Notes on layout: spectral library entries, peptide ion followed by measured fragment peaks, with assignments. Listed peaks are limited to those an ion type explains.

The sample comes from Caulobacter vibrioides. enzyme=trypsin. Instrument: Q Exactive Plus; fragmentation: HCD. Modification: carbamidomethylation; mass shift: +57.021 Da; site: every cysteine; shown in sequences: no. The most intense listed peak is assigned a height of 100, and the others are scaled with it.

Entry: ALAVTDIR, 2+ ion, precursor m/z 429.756
72.082 ... 11 imm V
86.097 ... 100 imm L/I
143.118 ... 8 int. AV-CO
157.133 ... 65 a2
171.113 ... 4 int. AV
175.119 ... 10 y1
185.128 ... 37 b2
256.166 ... 12 b3
288.203 ... 41 y2
504.278 ... 10 y4
603.345 ... 10 y5
674.381 ... 25 y6
Confidence: high, 99%

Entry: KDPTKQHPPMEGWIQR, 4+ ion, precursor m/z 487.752
159.092 ... 78 imm W
171.112 ... 3 int. PT-CO
175.119 ... 39 y1
199.108 ... 5 int. PT
208.635 ... 6 y3++
216.113 ... 8 int. GW-CO
226.119 ... 18 b2-H2O
227.102 ... 11 b2-NH3
229.100 ... 2 int. PM
242.150 ... 6 int. IQ
244.107 ... 8 int. GW
244.129 ... 17 b2
286.151 ... 21 y2-NH3
293.161 ... 14 y4-NH3++
303.177 ... 73 y2
326.151 ... 3 int. PPM
415.162 ... 2 int. PMEG
416.261 ... 100 y3
418.222 ... 9 b7++
455.195 ... 7 int. PPME
466.750 ... 11 b8++
512.218 ... 9 int. PPMEG
557.279 ... 6 y9++
580.795 ... 3 b10++
592.321 ... 14 int. PTKQH
602.341 ... 19 y4
645.316 ... 6 b11++
659.363 ... 28 y5
673.833 ... 11 b12++
766.867 ... 5 b13++
770.394 ... 6 y6-H2O
788.404 ... 10 y6
817.434 ... 3 b7-H2O
835.437 ... 7 b7
Confidence: high, 99%

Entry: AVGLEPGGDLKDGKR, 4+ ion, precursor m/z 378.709
70.066 ... 94 imm P
72.082 ... 77 imm V
84.045 ... 10 imm E-H2O
84.081 ... 18 imm K-NH3
86.097 ... 100 imm L/I
102.055 ... 20 imm E
143.118 ... 66 a2
155.081 ... 4 int. PG
171.113 ... 22 b2
175.119 ... 12 y1
180.621 ... 3 y3++
200.139 ... 6 a3
212.103 ... 16 int. PGG
228.134 ... 8 b3
230.077 ... 5 int. GGD
244.129 ... 4 int. KD
302.182 ... 3 y5++
327.130 ... 6 int. PGGD
358.723 ... 5 y6++
360.235 ... 11 y3
473.259 ... 11 y9++
475.262 ... 9 y4
521.785 ... 9 y10++
577.303 ... 3 y11-H2O++
603.357 ... 6 y5
Confidence: high, 99%

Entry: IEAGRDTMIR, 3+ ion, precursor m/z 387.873
84.045 ... 2 imm E-H2O
86.097 ... 100 imm L/I
102.055 ... 6 imm E
104.053 ... 2 imm M
112.087 ... 4 imm R-NH3
158.092 ... 3 y1-NH3
175.119 ... 17 y1
215.139 ... 9 a2
243.134 ... 4 b2
288.204 ... 1 y2
460.241 ... 24 y8++
515.759 ... 5 y9-H2O++
520.292 ... 4 y4
524.764 ... 19 y9++
635.316 ... 1 y5
Confidence: high, 99%

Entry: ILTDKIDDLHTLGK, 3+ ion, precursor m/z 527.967
110.072 ... 32 imm H
129.102 ... 100 y1-H2O
130.086 ... 9 y1-NH3
147.113 ... 13 y1
186.124 ... 13 y2-H2O
187.144 ... 11 int. LT-CO
197.128 ... 4 int. LT-H2O
199.180 ... 90 a2
204.134 ... 36 y2
215.139 ... 10 int. LT
227.175 ... 27 b2
244.130 ... 18 int. DK
251.150 ... 3 int. LH
278.166 ... 11 y5++
317.219 ... 15 y3
327.165 ... 5 int. TDK-H2O
334.708 ... 18 y6++
345.178 ... 11 int. TDK
409.217 ... 3 int. HTLG
418.265 ... 24 y4
458.260 ... 11 int. LTDK
490.272 ... 10 y13+++
537.314 ... 3 y5-H2O
555.319 ... 15 y5
570.329 ... 18 y10++
627.836 ... 10 y11++
668.405 ... 12 y6
669.359 ... 6 y12-H2O++
678.362 ... 24 y12++
725.896 ... 9 y13-H2O++
734.902 ... 16 y13++
783.432 ... 10 y7
880.452 ... 4 y8-H2O
898.459 ... 33 y8
914.478 ... 5 b8
1011.545 ... 31 y9
Confidence: high, 99%